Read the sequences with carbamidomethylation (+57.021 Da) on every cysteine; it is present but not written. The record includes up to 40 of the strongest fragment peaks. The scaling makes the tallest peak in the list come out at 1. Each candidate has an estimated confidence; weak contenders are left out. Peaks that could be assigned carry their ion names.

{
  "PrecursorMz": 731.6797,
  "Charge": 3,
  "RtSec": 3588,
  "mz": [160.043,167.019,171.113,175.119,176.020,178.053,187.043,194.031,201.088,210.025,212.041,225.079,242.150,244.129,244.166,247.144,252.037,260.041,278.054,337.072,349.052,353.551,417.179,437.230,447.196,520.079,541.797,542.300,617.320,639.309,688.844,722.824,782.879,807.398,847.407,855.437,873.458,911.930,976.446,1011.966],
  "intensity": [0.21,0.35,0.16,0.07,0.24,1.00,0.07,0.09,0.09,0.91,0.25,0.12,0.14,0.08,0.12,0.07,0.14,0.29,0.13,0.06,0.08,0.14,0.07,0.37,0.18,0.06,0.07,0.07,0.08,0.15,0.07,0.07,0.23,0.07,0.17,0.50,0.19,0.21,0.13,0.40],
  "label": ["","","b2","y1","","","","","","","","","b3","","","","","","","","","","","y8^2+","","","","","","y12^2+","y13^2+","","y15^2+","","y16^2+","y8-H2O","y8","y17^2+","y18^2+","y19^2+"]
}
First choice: AVAEEETSVSTTDPSSEAARR, fairly confident
Formula: C87H145N27O39; Monoisotopic mass: 2192.0193 Da; Explained intensity: 35%; From protein: Small ribosomal subunit protein cS22 (LOC104244777, A0A1U7YIB5); Precursor neutral mass: 2192.017 Da; Termini: one end was not made by the enzyme

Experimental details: In terms of species, the sample is from Nicotiana benthamiana. Sample conditions: material: leaves; extract: immunoprecipitation. Digest: trypsin. The data come from Q Exactive.